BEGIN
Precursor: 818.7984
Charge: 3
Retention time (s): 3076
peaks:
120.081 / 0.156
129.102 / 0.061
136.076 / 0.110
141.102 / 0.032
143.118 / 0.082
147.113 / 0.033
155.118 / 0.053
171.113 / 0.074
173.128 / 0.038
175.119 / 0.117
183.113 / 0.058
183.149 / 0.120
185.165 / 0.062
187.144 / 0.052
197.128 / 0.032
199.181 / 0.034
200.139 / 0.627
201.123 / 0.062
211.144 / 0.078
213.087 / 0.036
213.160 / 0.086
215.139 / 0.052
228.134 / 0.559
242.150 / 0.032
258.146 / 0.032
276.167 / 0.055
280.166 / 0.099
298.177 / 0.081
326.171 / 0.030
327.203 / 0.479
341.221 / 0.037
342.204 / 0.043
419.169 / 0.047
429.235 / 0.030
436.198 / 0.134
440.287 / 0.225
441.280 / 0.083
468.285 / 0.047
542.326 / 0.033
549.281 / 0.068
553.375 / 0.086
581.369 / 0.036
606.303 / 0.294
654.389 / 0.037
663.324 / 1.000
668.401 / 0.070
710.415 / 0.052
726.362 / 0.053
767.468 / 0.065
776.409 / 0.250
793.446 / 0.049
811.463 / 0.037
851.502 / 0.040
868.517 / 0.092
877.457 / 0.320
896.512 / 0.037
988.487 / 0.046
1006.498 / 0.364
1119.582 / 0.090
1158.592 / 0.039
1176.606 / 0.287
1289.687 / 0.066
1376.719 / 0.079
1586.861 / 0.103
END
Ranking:
1. NIVLLDVTPLSLGIETLGGIC[Carbamidomethyl]TR [90%]
Mods: carbamidomethylation on C21 | Molecular formula: C108H188N28O34S | Precursor mass error: +6.9 ppm | Intensity explained: 87% | Backbone bonds with an ion: 20 of 22 | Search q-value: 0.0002 | Stretches of unproven order: N1-I2, P9-L10
Fragment matches: 663.324: y6 | 200.139: a2 | 228.134: b2 | 327.203: b3 | 1006.498: y9 | 877.457: y8 | 606.303: y5 | 1176.606: y11 | 776.409: y7 | 440.287: b4 | 436.198: y3 | 183.149: int(PL-CO) | 175.119: y1 | 1586.861: y15 | 280.166: int(VTP-H2O) | 868.517: b8 | 1119.582: y10 | 213.160: int(IV) | 553.375: b5 | 143.118: int(LG-CO) | 298.177: int(VTP) | 1376.719: y13 | 211.144: int(PL) | 171.113: int(LG) | 668.401: b6 | 549.281: y4 | 1289.687: y12 | 767.468: b7 | 185.165: int(IV-CO) | 201.123: int(VT) | 183.113: int(VT-H2O) | 276.167: y2 | 215.139: int(TL) | 187.144: int(TL-CO) | 468.285: int(PLSLG) | 419.169: y3-NH3 | 988.487: y9-H2O | 342.204: int(LLD) | 1158.592: y11-H2O | 173.128: int(VT-CO) | 341.221: int(LGGI) | 581.369: int(PLSLGI) | 258.146: int(SLG) | 197.128: int(TL-H2O) | 429.235: int(LDVT)

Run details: Digestion enzyme: trypsin. Precursors were fragmented using HCD; instrument: Q Exactive HF.